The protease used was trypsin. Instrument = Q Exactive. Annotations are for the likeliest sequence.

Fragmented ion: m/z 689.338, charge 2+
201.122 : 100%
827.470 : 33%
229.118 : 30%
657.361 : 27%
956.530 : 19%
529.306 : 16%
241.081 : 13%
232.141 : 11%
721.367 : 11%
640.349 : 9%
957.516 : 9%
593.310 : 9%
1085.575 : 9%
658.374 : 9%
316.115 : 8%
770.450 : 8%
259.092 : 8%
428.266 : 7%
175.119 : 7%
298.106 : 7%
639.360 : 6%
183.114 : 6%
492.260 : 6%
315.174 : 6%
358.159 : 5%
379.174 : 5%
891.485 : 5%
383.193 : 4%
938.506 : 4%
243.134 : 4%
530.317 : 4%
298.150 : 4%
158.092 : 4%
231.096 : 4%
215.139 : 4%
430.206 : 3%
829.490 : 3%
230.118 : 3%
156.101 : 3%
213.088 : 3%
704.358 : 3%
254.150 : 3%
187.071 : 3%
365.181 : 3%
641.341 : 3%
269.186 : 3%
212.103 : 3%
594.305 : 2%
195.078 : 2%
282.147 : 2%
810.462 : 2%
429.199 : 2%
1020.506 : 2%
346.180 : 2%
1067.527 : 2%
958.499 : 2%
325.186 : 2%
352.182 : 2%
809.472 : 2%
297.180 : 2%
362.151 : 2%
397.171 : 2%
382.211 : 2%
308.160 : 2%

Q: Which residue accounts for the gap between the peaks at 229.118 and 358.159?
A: The observed gap, 129.041, agrees with the residue mass of glutamate (E), 129.043.

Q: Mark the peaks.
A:
175.119	y1 +R
232.141	y2 +G
379.174	y3 +M[+15.9949]
492.260	y4 +L
593.310	y5 +T
721.367	y6 +Q
891.485	y8 +GI
1020.506	y9 +E
229.118	b2 +DL
358.159	b3 +E
158.092	y1-17
362.151	y3-17
529.306	y5-64
352.182	y6-18^2
770.450	y7-64
827.470	y8-64
201.122	a2
187.071	internal EG
215.139	internal TL
231.096	internal EE-28
241.081	internal EE-18
243.134	internal LE
259.092	internal EE
298.106	internal EEG-18
316.115	internal EEG
429.199	internal LEEG

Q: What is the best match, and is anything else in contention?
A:
  DLEEGIQTLM[+15.9949]GR	0.99

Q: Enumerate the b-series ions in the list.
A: b2 and b3.